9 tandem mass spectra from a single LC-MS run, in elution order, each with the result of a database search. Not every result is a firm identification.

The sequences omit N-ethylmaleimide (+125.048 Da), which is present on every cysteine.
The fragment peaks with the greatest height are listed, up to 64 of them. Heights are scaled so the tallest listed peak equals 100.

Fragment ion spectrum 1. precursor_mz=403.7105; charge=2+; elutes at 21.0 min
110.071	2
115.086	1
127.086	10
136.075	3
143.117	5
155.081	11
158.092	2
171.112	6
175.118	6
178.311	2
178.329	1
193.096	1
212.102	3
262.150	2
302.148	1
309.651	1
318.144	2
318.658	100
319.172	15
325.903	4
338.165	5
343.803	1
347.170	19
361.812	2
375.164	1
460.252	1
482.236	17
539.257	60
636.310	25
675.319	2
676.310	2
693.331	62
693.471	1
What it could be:
1) IGPGYGSR: almost certain, 99%
PTMs: none; Monoisotopic mass: 805.4083 Da; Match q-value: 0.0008; Neutral mass: 805.406 Da; Residues the ladder does not order: none
Fragment assignments: y6^2+ (318.658) | y7 (693.331) | y5 (539.257) | y6 (636.310) | y7^2+ (347.170) | y4 (482.236) | y3 (319.172) | GP internal (155.081) | GP-CO internal (127.086) | y1 (175.118) | b2 (171.112) | y7-H2O^2+ (338.165) | a2 (143.117) | GPG internal (212.102) | immonium Y (136.075) | y7-NH3 (676.310) | PGY internal (318.144) | y1-NH3 (158.092) | y7-H2O (675.319) | y2 (262.150) | GPGY internal (375.164) | y3-NH3 (302.148) | y6-H2O^2+ (309.651)

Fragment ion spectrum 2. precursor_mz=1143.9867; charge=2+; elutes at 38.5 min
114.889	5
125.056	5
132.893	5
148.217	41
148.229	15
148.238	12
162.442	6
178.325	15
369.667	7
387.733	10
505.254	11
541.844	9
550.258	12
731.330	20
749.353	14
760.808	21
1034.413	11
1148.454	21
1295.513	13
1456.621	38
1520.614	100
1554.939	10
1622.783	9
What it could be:
1) TGGSTYSLPQM(ox)GGGGGGGEDMQAR: about even, 60%
Neutral mass: 2285.959 Da
Fragment assignments: y16 (1520.614) | y16-CH4SO (1456.621) | y16^2+ (760.808) | y13 (1148.454) | b8-H2O (749.353) | y14 (1295.513) | y4 (505.254) | y11 (1034.413)

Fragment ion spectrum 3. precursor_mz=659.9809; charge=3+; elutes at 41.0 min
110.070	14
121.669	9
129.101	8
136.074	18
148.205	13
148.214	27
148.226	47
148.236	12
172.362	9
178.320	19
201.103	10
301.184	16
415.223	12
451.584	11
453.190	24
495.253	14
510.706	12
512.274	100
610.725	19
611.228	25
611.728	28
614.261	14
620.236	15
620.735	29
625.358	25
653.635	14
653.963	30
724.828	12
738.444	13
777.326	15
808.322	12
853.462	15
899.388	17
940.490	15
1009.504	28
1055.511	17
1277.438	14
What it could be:
1) EEVHHYQDSDLLPNGPK: highly likely, 90%
PTMs: none; Monoisotopic mass: 1976.9228 Da; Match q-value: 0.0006; Neutral mass: 1976.921 Da; Residues the ladder does not order: E1-Q7, G15-K17
Fragment assignments: y5 (512.274) | prec-H2O^3+ (653.963) | b10^2+ (620.735) | b10-H2O^2+ (611.728) | y6 (625.358) | b7-H2O^2+ (453.190) | immonium Y (136.074) | y10 (1055.511) | y3 (301.184) | b6-H2O (777.326) | y8 (853.462) | y9 (940.490) | immonium H (110.070) | y5-NH3 (495.253) | b5-H2O (614.261) | y7 (738.444) | y4 (415.223) | b8-H2O^2+ (510.706) | y1-H2O (129.101)

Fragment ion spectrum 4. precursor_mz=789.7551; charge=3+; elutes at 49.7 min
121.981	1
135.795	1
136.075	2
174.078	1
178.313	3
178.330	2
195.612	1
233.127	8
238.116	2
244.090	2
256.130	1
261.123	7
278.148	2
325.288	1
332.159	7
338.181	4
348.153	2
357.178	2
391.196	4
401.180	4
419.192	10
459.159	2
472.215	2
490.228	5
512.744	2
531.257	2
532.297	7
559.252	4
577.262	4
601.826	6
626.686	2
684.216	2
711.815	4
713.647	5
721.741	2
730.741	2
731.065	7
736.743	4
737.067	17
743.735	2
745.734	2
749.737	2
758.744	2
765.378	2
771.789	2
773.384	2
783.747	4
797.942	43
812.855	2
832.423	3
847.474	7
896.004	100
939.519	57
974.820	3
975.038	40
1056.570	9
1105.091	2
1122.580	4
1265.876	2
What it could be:
1) ASPYASPVPPVVPPRPHVEQSR: highly likely, 90%
PTMs: none; Monoisotopic mass: 2366.2495 Da; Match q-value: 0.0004; Protein: BY PROTMAP: gi|647395577|emb|CDR37101.1| RHTO0S02e10792g1_1 [Rhodosporidium toruloides] (FGENESH: predicted gene_1.112, A0A0K3CAT2); Location: 662-683; Neutral mass: 2366.243 Da; Residues the ladder does not order: A1-S2, P9-V12, P13-R22
Fragment assignments: y16^2+ (896.004) | y17^2+ (939.519) | y14^2+ (797.942) | y18^2+ (975.038) | y20^3+ (737.067) | b4 (419.192) | y19^2+ (1056.570) | PY-CO internal (233.127) | PYA internal (332.159) | PY internal (261.123) | y15^2+ (847.474) | y10^2+ (601.826) | b5 (490.228) | a4 (391.196) | b4-H2O (401.180) | prec-H2O^3+ (783.747) | b6-H2O (559.252) | b6 (577.262) | y20^2+ (1105.091) | SPY internal (348.153) | b5-H2O (472.215) | b8 (773.384) | VEQ internal (357.178) | b3-H2O (238.116) | immonium Y (136.075) | b3 (256.130)

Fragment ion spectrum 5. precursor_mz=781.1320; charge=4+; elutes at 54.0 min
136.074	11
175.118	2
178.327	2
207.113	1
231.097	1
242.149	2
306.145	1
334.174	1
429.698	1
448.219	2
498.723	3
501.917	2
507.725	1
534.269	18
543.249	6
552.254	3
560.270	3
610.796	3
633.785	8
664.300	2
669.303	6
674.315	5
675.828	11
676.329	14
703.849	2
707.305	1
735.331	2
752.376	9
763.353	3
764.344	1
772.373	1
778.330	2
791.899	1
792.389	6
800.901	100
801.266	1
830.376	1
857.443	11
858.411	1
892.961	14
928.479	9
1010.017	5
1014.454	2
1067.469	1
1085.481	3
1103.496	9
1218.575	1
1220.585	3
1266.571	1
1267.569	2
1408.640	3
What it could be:
1) SPEFVNPSSSAYAALPPSVPHRPEYHER: highly likely, 90%
PTMs: none; Monoisotopic mass: 3120.5053 Da; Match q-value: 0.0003; Neutral mass: 3120.499 Da; Residues the ladder does not order: S1-V5, P7-A11, S18-V19, P20-R22, P23-E27
Fragment assignments: y13^2+ (800.901) | y13^3+ (534.269) | y15^2+ (892.961) | immonium Y (136.074) | y14^2+ (857.443) | b11 (1103.496) | y16^2+ (928.479) | y12^2+ (752.376) | y13-NH3^2+ (792.389) | y17^2+ (1010.017) | b6 (674.315) | y9^2+ (610.796) | b5 (560.270) | y9 (1220.585) | b11-H2O (1085.481) | b14 (1408.640) | y1 (175.118) | y12^3+ (501.917) | b10-H2O (1014.454) | b12 M+1 (1267.569) | y11^2+ (703.849) | AYA internal (306.145) | b12 (1266.571) | y6 (830.376) | y13-H2O^2+ (791.899)

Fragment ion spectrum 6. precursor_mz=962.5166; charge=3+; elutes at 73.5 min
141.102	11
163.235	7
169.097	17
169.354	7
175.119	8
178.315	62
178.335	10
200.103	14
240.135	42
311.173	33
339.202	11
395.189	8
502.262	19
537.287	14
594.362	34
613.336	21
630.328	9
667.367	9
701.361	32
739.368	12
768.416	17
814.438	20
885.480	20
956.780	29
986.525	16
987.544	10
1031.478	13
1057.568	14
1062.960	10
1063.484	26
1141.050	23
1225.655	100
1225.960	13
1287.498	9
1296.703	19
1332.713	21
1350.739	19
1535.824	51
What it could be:
1) AAPIQLPASAETTVPAAAPAATAIAQPETR: highly likely, 90%
PTMs: none; Monoisotopic mass: 2884.5294 Da; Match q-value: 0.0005; Neutral mass: 2884.528 Da; Residues the ladder does not order: A1-P3, I4-L6, P7-V14, P15-A17, P19-A20, P27-T29
Fragment assignments: y12 (1225.655) | y16 (1535.824) | b3 (240.135) | b6 (594.362) | PAAA internal (311.173) | y6 (701.361) | y12^2+ (613.336) | b14-H2O (1332.713) | y8 (885.480) | y7 (814.438) | y4 (502.262) | y13 (1296.703) | b14 (1350.739) | AP internal (169.097) | y16^2+ (768.416) | y9 (986.525) | y10 (1057.568) | AQ internal (200.103) | AP-CO internal (141.102) | PIQ internal (339.202) | y5 (630.328) | y1 (175.119)

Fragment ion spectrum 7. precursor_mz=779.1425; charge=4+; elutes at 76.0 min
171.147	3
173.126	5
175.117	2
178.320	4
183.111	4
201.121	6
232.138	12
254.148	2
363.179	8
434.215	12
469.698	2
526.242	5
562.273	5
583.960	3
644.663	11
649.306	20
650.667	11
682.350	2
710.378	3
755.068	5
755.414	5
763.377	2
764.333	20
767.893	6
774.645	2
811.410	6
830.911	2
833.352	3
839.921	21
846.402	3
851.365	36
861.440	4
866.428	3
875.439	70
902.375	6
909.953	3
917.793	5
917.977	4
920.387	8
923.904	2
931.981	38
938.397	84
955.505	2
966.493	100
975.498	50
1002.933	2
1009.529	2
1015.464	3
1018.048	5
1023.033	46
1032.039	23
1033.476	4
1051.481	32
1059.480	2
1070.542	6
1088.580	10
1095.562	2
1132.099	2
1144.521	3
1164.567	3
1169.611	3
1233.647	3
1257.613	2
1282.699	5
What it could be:
1) IRAETIAAEDVLHDSGAISIISSDSQAMGR: almost certain, 99%
PTMs: none; Monoisotopic mass: 3112.5459 Da; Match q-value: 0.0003; Neutral mass: 3112.541 Da; Residues the ladder does not order: I1-D10
Fragment assignments: b19-H2O^2+ (966.493) | y9 (938.397) | b17^2+ (875.439) | b19^2+ (975.498) | b20-H2O^2+ (1023.033) | b18^2+ (931.981) | y8 (851.365) | y10 (1051.481) | b20^2+ (1032.039) | b16^2+ (839.921) | y7 (764.333) | y6 (649.306) | y4 (434.215) | y2 (232.138) | b19^3+ (650.667) | b21^2+ (1088.580) | y3 (363.179) | y9-H2O (920.387) | b14^2+ (767.893) | IS internal (201.121) | b15^2+ (811.410) | b10 (1070.542) | b22^3+ (755.068) | IS-CO internal (173.126) | b12 (1282.699) | y5 (562.273) | b27^3+ (917.793) | y10^2+ (526.242) | y10-H2O (1033.476) | IS-H2O internal (183.111) | y11 (1164.567) | b13^2+ (710.378) | b11 (1169.611) | b17-H2O^2+ (866.428) | b17^3+ (583.960) | y8-H2O (833.352) | prec-H2O^4+ (774.645) | b22^2+ (1132.099) | y9^2+ (469.698) | b16-H2O^2+ (830.911) | y1 (175.117)

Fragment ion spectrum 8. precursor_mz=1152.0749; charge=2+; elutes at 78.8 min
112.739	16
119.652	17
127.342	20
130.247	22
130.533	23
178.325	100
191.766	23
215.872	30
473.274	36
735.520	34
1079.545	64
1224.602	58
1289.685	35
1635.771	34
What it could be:
1) AHQALFGDSSPLPSFGAFPSAAK: about even, 60%
Neutral mass: 2302.135 Da
Fragment assignments: y11 (1079.545) | b12 (1224.602) | y5 (473.274) | y13 (1289.685) | y17 (1635.771)

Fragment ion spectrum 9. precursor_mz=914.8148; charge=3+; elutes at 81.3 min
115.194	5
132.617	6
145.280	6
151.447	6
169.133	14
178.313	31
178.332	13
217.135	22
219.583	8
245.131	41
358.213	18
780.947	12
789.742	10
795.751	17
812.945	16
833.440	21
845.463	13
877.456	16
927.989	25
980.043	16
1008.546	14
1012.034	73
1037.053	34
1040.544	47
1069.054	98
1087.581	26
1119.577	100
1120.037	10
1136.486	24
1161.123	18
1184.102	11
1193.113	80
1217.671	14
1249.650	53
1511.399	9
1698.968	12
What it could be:
1) IMLFTGGPATEGPGM(ox)VVGVELREPIR: highly likely, 90%
PTMs: oxidation on M15; Monoisotopic mass: 2741.4244 Da; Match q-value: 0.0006; Neutral mass: 2741.423 Da; Residues the ladder does not order: I1-M2, P8-A9, T10-E11, G12-R26
Fragment assignments: y22^2+ (1119.577) | y21^2+ (1069.054) | y23^2+ (1193.113) | y19^2+ (1012.034) | y24^2+ (1249.650) | y20^2+ (1040.544) | b2 (245.131) | y21-CH4SO^2+ (1037.053) | y22-CH4SO^2+ (1087.581) | y17^2+ (927.989) | a2 (217.135) | y24^3+ (833.440) | b3 (358.213) | y15^2+ (812.945) | y20-CH4SO^2+ (1008.546) | y15-CH4SO^2+ (780.947) | y23-H2O^2+ (1184.102)

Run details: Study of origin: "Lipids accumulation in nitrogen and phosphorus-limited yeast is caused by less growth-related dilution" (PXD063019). Organisms in this study: Yarrowia lipolytica and Rhodotorula toruloides. Recorded for this sample: strain: IFO0880; material: cells; method: label-free data-dependent acquisition, Orbitrap Fusion Lumos. Digested with trypsin. Fragmentation technique: HCD.